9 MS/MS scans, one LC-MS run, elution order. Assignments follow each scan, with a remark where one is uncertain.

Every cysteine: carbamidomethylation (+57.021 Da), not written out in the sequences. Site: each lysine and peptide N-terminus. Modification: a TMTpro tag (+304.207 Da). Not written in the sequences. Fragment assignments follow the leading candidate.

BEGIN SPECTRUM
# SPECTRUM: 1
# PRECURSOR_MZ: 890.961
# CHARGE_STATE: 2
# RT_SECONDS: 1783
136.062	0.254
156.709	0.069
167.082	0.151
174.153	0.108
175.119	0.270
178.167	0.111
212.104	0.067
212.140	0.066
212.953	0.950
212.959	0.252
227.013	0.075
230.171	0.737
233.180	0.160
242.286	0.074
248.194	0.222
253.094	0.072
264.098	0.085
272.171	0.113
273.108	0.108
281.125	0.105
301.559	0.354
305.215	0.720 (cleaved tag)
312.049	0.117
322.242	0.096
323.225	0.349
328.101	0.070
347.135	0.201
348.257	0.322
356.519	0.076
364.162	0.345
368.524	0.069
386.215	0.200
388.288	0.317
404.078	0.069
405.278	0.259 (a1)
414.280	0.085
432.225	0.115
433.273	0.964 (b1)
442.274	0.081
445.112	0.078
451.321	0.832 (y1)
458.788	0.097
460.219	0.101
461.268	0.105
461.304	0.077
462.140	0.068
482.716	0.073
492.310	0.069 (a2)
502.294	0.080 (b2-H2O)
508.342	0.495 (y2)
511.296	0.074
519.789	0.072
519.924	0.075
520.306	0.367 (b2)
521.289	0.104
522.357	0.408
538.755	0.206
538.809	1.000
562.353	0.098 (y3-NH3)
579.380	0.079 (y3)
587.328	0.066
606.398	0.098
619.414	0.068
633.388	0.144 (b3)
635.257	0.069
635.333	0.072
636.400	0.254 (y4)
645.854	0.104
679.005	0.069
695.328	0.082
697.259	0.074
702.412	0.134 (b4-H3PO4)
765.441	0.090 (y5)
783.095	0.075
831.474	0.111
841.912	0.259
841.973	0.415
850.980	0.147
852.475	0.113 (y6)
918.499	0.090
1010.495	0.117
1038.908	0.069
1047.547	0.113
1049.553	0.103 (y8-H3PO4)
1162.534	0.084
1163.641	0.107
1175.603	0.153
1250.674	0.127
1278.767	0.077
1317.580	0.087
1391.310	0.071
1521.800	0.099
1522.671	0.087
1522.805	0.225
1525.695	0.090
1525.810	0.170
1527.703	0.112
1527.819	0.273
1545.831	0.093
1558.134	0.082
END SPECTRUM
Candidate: QSLS(ph)QSEGAGK via the M+1 peak
How sure: highly likely, 95%
Modifications: phosphorylation on S4; Molecular formula: C59[13C]14H125N16[15N]4O28P; Explained intensity: 26%

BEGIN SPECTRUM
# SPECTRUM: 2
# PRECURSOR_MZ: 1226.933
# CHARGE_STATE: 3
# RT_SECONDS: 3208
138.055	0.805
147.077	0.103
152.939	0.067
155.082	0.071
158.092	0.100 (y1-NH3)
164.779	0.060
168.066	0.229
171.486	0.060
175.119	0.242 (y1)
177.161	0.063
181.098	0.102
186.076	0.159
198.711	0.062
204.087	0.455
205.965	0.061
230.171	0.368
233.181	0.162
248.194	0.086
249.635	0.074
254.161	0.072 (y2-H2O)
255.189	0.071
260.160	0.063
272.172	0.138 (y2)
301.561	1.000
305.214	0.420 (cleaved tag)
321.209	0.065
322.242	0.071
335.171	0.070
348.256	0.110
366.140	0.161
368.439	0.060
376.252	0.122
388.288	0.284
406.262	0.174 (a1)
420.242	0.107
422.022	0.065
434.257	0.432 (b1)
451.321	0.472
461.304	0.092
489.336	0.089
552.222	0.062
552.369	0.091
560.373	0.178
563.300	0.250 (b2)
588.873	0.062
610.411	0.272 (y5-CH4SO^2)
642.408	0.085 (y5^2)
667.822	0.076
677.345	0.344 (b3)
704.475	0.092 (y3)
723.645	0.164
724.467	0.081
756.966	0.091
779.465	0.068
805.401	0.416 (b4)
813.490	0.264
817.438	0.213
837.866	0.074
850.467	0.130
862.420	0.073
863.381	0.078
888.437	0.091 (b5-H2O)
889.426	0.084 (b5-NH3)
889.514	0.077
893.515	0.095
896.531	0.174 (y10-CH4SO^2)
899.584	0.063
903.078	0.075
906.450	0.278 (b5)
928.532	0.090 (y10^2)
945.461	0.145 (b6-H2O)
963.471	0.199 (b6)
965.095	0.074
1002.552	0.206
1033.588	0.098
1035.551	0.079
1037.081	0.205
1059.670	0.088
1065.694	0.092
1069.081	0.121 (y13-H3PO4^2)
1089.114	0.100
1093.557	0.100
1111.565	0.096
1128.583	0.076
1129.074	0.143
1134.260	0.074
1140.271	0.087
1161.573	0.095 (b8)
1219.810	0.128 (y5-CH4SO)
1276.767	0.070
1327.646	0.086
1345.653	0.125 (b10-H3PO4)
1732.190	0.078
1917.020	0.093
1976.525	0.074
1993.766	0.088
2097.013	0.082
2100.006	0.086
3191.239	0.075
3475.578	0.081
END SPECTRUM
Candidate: EENQTGPTTT(ph)PS(ph)DTQDLDM(ox)KKPR via the M+1 peak
How sure: more likely than not, 80%
Competing matches: EENQTGPTT(ph)TPS(ph)DTQDLDM(ox)KKPR via the M+1 peak (less likely, 15%)

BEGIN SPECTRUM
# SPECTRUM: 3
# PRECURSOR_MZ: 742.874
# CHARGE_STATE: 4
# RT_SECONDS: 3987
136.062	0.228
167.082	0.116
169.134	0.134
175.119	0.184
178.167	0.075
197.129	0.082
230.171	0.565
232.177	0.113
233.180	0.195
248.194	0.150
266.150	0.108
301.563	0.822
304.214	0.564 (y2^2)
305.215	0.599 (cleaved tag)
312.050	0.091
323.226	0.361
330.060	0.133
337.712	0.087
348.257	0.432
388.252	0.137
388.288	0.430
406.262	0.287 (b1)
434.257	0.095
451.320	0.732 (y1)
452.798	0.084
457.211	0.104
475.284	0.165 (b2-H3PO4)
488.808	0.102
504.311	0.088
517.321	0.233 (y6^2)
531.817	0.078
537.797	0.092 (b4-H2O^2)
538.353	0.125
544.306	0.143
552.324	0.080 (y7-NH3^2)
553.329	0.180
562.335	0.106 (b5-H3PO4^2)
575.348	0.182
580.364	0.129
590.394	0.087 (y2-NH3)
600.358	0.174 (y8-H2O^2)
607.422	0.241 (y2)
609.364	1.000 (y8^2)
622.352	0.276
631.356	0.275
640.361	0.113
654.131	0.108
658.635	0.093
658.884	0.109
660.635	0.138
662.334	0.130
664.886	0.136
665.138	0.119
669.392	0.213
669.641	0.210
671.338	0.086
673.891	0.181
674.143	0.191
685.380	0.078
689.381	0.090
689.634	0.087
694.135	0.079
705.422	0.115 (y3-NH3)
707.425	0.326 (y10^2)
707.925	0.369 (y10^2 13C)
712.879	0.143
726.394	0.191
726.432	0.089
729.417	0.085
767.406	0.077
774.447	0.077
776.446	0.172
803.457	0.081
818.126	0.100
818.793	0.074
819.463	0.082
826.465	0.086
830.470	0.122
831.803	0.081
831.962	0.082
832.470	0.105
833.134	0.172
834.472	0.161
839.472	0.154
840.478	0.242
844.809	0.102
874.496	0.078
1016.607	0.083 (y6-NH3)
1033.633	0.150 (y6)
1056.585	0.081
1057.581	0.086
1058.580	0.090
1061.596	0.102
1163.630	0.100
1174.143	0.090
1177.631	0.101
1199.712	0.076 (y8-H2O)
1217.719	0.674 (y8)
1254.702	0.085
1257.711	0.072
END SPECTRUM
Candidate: TS(ph)SKES(ph)S(ph)PVPSPTLDRK
How sure: less likely, 35%
Competing matches: TS(ph)S(ph)KESS(ph)PVPSPTLDRK (less likely, 30%); TSS(ph)KES(ph)S(ph)PVPSPTLDRK (less likely, 15%); TS(ph)S(ph)KES(ph)SPVPSPTLDRK (less likely, 5%)

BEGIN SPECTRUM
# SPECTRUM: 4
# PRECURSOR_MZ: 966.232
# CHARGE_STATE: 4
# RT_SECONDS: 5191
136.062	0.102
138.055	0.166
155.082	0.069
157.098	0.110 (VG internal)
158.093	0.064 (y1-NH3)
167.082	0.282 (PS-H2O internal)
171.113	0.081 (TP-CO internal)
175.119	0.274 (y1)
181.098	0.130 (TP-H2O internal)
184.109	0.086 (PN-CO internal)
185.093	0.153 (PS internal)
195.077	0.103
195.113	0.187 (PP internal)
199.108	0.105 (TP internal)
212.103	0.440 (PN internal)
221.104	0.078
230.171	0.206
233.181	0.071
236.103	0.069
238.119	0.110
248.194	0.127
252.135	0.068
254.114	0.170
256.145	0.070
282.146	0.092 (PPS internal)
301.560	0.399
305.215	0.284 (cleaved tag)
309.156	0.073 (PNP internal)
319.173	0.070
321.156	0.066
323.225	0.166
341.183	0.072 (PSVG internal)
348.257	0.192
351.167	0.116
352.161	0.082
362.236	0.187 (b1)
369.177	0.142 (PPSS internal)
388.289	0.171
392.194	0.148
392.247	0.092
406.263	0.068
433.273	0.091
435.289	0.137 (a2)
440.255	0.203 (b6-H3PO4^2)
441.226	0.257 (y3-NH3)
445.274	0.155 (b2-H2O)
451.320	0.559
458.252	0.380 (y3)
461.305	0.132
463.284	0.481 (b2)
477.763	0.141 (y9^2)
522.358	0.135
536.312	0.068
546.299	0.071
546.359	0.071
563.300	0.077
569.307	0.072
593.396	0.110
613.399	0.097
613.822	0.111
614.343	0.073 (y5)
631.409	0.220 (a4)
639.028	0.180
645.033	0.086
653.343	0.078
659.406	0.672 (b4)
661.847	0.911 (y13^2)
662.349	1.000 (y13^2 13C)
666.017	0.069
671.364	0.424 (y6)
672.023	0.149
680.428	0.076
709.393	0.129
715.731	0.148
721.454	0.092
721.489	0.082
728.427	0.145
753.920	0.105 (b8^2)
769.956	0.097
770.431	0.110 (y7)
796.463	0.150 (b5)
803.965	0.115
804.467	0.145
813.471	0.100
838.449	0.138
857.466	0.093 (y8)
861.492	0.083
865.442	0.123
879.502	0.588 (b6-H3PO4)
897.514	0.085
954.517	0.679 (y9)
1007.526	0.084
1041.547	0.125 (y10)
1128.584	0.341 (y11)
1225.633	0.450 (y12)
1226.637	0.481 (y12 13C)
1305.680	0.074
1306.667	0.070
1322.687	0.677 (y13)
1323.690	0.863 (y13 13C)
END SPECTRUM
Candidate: GTPVHT(ph)PKES(ph)PAGTPNPTPPSSPSVGGVPWR via the M+2 peak
How sure: less likely, 30%
Competing matches: GTPVHT(ph)PKES(ph)PAGTPN(deam)PTPPSSPSVGGVPWR via the M+1 peak (less likely, 25%); GTPVHT(ph)PKESPAGT(ph)PNPTPPSSPSVGGVPWR via the M+2 peak (less likely, 20%); GTPVHT(ph)PKESPAGTPNPT(ph)PPSSPSVGGVPWR via the M+2 peak (less likely, 10%)

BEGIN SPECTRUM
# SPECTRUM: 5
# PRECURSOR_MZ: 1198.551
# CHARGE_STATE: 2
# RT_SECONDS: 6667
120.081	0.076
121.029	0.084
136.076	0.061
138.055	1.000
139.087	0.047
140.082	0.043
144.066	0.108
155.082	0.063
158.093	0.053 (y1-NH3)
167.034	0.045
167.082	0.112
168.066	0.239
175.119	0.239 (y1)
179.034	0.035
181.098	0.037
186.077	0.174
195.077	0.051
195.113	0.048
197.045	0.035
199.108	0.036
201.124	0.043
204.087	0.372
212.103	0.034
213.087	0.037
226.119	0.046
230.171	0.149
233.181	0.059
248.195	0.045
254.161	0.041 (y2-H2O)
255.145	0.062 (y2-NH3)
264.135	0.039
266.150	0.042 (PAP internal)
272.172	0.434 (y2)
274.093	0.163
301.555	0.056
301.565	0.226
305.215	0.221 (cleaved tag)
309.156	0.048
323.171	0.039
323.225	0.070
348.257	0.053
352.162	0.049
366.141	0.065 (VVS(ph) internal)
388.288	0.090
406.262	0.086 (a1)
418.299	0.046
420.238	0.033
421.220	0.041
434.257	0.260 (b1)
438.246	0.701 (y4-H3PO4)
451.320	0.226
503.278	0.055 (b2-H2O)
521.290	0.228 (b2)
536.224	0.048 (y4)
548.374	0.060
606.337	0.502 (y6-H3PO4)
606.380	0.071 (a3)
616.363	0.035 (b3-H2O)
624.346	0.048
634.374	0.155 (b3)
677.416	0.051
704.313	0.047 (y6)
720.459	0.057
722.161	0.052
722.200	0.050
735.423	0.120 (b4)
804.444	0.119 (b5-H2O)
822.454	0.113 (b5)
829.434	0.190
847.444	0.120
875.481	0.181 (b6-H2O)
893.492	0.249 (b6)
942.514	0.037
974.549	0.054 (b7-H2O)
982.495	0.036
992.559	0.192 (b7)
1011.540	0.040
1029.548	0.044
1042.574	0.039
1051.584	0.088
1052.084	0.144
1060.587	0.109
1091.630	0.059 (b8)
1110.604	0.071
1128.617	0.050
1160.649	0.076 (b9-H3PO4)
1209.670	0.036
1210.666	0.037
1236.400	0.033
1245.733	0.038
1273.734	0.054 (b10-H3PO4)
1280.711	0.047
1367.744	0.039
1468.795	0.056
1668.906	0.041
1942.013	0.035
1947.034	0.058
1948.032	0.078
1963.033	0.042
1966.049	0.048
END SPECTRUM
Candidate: ESITSAVVS(ph)LPGS(ph)PAPS(ph)PR
How sure: highly likely, 95%
Modifications: phosphorylation on S9, phosphorylation on S13 and phosphorylation on S17; Molecular formula: C88[13C]7H162N23[15N]2O40P3; Explained intensity: 43%

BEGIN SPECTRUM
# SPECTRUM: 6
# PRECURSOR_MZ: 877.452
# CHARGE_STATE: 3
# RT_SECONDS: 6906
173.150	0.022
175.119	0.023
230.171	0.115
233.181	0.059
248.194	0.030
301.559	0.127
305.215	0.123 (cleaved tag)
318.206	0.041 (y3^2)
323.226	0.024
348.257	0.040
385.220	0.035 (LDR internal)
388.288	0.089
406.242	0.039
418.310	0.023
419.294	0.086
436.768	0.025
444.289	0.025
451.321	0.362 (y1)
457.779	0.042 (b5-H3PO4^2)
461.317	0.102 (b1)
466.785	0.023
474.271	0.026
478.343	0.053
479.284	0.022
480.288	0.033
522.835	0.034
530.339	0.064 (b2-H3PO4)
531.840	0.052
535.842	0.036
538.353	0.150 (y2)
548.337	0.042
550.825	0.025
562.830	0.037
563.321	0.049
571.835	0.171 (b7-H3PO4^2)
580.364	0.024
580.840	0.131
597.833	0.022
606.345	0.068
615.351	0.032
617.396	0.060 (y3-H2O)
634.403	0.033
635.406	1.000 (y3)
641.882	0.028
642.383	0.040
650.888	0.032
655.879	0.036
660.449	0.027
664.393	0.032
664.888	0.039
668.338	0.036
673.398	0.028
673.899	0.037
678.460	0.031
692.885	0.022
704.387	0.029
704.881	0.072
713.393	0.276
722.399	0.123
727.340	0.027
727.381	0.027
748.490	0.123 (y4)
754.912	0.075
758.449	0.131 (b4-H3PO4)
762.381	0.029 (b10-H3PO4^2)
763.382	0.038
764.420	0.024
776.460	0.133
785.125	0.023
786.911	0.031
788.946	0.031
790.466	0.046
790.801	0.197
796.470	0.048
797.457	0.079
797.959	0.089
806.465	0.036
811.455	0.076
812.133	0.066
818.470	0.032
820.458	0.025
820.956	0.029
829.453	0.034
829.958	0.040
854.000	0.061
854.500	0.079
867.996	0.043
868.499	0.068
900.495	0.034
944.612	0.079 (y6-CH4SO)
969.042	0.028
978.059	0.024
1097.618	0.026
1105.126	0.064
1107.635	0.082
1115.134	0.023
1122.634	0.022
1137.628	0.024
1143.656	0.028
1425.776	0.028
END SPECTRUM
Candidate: RS(ph)LDRLDS(ph)VDM(ox)LLPSK via the M+1 peak
How sure: almost certain, 99%
Modifications: phosphorylation on S2, phosphorylation on S8 and oxidation on M11; Molecular formula: C94[13C]14H189N25[15N]4O39P2S; Explained intensity: 37%

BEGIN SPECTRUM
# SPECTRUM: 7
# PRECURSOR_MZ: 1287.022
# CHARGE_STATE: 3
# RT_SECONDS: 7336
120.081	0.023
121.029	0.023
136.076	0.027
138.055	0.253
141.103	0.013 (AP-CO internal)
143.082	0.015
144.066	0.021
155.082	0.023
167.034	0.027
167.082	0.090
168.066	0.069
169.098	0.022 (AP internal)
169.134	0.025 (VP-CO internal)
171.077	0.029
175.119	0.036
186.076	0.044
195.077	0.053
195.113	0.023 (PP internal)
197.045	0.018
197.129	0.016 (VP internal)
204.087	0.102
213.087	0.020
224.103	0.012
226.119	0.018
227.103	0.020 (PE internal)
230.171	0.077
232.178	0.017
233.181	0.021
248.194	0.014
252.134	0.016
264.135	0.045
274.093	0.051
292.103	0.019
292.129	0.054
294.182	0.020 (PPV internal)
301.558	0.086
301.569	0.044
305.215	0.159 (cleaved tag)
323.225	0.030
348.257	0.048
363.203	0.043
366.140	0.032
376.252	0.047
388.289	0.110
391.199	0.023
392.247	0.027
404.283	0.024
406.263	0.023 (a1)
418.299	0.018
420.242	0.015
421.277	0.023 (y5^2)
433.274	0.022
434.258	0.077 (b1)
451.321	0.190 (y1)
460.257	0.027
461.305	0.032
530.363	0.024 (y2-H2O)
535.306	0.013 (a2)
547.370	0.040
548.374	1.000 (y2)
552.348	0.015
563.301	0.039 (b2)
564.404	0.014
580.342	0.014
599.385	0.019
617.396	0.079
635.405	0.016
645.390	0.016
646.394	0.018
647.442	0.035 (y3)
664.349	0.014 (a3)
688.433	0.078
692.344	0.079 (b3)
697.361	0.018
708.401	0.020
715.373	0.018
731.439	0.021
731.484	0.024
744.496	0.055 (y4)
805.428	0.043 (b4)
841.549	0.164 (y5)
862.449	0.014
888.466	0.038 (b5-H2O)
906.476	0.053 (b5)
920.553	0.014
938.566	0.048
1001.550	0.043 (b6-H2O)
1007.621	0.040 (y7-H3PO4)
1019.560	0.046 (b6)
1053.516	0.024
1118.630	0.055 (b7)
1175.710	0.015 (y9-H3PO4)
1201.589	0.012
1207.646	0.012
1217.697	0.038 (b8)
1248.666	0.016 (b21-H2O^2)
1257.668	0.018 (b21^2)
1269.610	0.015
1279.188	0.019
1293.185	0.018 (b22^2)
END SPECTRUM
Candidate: EEELTLVVVPRPEGVGTESSTAPAPS(ph)PPVPK via the M+1 peak
How sure: almost certain, 98%
Modifications: phosphorylation on S26; Molecular formula: C156[13C]14H280N37[15N]4O57P; Explained intensity: 50%

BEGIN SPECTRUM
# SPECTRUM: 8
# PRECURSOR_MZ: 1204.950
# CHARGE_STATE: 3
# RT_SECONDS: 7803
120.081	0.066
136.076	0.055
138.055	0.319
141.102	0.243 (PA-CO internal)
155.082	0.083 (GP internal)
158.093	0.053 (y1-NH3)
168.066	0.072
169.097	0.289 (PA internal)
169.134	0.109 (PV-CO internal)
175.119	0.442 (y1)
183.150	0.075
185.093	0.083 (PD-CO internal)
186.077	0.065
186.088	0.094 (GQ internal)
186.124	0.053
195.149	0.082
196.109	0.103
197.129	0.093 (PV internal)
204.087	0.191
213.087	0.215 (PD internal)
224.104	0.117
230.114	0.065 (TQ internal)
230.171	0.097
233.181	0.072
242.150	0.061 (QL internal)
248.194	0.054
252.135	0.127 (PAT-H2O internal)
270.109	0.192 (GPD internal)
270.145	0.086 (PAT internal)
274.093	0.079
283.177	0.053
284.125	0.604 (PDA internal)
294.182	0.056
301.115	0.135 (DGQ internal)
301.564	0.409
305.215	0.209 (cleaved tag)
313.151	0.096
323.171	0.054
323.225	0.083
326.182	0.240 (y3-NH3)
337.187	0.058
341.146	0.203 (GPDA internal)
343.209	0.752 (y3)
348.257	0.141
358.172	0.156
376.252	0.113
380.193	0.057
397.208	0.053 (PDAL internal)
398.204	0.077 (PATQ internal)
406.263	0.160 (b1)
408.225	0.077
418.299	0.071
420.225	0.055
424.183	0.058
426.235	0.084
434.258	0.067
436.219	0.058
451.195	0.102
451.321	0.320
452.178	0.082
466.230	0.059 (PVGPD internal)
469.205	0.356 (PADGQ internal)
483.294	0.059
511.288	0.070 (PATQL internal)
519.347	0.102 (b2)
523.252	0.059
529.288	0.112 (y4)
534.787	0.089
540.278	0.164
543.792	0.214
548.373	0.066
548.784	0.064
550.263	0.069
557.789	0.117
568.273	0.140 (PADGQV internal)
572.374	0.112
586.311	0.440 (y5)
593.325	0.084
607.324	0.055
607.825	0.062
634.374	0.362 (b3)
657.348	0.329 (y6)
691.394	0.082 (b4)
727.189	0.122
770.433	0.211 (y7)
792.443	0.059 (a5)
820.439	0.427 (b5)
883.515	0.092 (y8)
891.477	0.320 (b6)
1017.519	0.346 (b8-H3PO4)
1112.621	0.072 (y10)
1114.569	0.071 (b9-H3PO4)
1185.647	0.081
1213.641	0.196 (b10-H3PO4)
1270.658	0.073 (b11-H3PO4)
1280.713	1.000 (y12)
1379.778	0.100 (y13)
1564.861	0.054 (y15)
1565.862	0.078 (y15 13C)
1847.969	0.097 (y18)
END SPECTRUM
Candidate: TLDGEAGS(ph)PVGPDALPADGQVPATQLLAGWPAR via the M+1 peak
How sure: almost certain, 99%
Modifications: phosphorylation on S8; Molecular formula: C150[13C]7H249N40[15N]2O53P; Explained intensity: 66%

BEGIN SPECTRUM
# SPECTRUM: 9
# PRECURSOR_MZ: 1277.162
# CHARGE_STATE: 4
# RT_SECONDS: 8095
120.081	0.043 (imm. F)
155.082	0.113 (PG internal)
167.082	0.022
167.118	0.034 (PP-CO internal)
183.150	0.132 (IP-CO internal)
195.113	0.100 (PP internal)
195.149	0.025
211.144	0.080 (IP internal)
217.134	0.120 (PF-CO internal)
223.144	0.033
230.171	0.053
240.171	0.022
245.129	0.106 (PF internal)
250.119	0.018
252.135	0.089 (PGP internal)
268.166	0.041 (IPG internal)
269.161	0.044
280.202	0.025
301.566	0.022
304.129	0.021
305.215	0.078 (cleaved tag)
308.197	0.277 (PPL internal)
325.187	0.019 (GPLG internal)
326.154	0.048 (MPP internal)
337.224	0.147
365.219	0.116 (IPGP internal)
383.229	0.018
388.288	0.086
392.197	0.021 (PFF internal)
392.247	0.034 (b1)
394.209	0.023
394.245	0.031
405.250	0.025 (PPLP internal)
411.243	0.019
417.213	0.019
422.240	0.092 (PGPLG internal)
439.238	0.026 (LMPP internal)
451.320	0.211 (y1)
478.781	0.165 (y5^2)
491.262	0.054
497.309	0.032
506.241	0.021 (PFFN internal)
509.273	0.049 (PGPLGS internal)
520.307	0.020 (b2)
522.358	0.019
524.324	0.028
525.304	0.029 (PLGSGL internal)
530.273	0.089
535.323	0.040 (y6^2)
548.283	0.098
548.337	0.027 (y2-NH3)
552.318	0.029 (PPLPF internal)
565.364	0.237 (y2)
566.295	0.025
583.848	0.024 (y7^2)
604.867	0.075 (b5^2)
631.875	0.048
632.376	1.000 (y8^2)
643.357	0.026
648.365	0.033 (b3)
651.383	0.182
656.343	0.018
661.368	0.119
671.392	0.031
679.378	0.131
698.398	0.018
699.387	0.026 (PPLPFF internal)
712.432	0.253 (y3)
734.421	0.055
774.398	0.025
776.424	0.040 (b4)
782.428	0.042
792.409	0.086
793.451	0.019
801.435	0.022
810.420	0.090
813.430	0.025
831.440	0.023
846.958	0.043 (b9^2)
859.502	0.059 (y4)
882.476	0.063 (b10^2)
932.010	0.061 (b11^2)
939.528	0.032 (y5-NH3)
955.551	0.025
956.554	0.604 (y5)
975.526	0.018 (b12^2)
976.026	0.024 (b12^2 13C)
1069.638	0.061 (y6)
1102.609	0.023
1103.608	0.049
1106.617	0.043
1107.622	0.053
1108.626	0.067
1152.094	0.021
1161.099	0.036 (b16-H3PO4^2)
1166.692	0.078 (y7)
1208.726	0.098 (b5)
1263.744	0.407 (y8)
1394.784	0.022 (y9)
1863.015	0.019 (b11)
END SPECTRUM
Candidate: SQQQKPEEEAVSSSQS(ph)PTATEIPGPLGSGLMPPLPFFNK via the M+2 peak
How sure: about even, 55%
Competing matches: SQQQKPEEEAVSSS(ph)QSPTATEIPGPLGSGLMPPLPFFNK via the M+2 peak (less likely, 15%); SQQQKPEEEAVSS(ph)SQSPTATEIPGPLGSGLMPPLPFFNK via the M+2 peak (less likely, 15%); anything else (less likely, 15%)

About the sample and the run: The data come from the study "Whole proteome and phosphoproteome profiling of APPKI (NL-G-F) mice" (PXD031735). The sample was prepared from Mus musculus. Brains lysed, digested, labeled with 16 TMT tags and pooled; basic pH RP fractionation, 95% phosphopeptide enrichment and 5% whole proteome; nano-LC 2.5 h (proteome) or 4 h (phospho) gradient on Q Exactive HF. Conditions of this sample: material: brain. Protease for the digest: trypsin. Note that the data were acquired on Q Exactive HF with HCD fragmentation.